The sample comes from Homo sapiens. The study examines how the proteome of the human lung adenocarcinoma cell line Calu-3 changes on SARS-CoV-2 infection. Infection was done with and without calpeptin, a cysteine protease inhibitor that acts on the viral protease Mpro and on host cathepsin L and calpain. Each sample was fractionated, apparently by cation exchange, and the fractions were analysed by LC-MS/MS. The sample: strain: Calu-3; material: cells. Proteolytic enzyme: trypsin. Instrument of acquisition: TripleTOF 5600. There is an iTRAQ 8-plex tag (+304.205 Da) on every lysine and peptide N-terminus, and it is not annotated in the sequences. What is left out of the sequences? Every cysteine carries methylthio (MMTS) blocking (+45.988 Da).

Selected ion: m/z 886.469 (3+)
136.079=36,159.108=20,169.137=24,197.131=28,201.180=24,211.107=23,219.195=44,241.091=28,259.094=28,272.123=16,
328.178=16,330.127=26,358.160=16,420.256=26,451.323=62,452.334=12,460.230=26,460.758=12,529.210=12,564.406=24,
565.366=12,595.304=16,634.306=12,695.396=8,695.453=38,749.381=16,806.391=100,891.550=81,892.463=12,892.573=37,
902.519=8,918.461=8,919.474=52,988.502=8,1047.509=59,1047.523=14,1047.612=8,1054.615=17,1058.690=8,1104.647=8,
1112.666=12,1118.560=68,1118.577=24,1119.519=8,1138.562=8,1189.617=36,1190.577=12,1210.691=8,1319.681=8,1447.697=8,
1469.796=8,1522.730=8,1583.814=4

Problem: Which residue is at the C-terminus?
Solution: That is lysine (K).

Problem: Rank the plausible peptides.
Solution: DVDDGLQAAEEVGYPVMIK (near certain, 99%)

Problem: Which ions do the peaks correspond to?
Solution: imm(Y) at 136.079; int. PV-28 at 169.137; int. PV at 197.131; int. EE at 259.094; int. EEV at 358.160; y(1) at 451.323; y(2) at 564.406; y(3) at 695.453; b(4) at 749.381; b(5) at 806.391; y(5) at 891.550; b(6) at 919.474; b(7) at 1047.523; y(6) at 1054.615; b(8) at 1118.560; b(9) at 1189.617; b(11) at 1447.697